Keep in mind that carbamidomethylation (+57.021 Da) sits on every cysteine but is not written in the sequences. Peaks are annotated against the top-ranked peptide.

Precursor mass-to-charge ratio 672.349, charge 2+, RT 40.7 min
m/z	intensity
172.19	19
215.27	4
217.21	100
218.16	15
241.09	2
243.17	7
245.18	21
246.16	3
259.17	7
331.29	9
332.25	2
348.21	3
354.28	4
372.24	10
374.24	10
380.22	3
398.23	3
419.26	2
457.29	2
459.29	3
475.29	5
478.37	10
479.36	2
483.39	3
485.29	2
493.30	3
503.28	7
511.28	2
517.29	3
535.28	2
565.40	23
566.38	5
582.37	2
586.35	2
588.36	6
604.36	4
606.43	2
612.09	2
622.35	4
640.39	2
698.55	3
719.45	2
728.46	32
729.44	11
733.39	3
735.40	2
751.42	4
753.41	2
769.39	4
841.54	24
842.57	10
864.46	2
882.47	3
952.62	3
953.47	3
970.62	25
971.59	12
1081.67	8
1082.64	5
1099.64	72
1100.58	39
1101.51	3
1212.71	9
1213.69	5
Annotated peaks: 217.21 is a2 | 1099.64 is y9 | 1100.58 is y9 isotope | 728.46 is y6 | 970.62 is y8 | 841.54 is y7 | 565.40 is y5 | 245.18 is b2 | 971.59 is y8 isotope | 729.44 is y6 isotope | 374.24 is b3 | 478.37 is y4 | 842.57 is y7 isotope | 1212.71 is y10 | 331.29 is y3 | 1081.67 is y9-H2O | 503.28 is b4 | 588.36 is a5 | 1213.69 is y10 isotope | 566.38 is y5 isotope | 475.29 is a4 | 751.42 is a6 | 952.62 is y8-H2O | 485.29 is b4-H2O | 479.36 is y4 isotope
Putative peptide: MIEELYSFLAK [99%]
Modifications: none
Theoretical neutral mass: 1342.6843 Da
Matched intensity: 75%
Bonds covered: 8 of 10
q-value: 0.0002
Residues whose order the peaks leave open: L9-K11

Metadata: Recorded for this sample: organism: enrichment culture (Acetobacterium wieringae and Comamonas sp.); material: cells; medium: H2/bicarbonate minimal medium; treatment: isoprene; time: 10 days. Digestion enzyme: trypsin. Mass spectrometer Orbitrap Fusion Lumos, fragmentation HCD. Fragment tolerance: 0.5 m/z.